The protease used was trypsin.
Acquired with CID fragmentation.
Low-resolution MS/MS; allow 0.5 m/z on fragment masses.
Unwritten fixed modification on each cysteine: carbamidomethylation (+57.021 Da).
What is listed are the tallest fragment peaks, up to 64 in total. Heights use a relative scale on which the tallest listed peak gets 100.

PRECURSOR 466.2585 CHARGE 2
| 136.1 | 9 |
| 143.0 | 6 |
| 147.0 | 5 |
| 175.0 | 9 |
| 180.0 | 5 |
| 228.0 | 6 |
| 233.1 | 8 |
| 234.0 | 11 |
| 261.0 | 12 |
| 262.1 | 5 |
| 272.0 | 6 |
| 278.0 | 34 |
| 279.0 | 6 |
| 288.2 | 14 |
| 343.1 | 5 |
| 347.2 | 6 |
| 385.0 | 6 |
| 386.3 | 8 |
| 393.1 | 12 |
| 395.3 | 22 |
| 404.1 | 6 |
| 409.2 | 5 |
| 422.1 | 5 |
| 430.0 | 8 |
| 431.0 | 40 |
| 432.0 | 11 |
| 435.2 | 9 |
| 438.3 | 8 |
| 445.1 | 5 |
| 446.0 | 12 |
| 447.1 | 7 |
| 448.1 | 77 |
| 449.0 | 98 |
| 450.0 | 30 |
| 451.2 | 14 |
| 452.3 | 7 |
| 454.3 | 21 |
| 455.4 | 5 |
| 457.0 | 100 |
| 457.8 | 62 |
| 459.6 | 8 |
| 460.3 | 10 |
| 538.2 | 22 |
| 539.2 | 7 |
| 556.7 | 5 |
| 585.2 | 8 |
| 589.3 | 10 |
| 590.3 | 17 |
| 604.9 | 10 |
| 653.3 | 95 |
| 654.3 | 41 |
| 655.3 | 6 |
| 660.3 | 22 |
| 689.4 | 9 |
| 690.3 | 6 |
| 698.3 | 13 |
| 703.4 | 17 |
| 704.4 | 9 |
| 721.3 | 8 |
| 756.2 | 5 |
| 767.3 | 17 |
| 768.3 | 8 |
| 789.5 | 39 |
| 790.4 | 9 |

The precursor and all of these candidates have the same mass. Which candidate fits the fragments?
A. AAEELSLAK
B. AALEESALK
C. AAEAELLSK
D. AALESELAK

C
The b and y ions that match come to 7 for A, 6 for B, 14 for C and 7 for D.

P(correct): 0.99
Peaks accounted for:
457.0,p-H2O(2+)
431.0,y8(2+)
789.5,y7
395.3,y7(2+)
660.3,y6
767.3,b8-H2O
698.3,b7
234.0,y2
589.3,y5
460.3,y4
790.4,y7+i
585.2,b6
768.3,b8-H2O+i
143.0,b2
347.2,y3
272.0,b3
343.1,b4
147.0,y1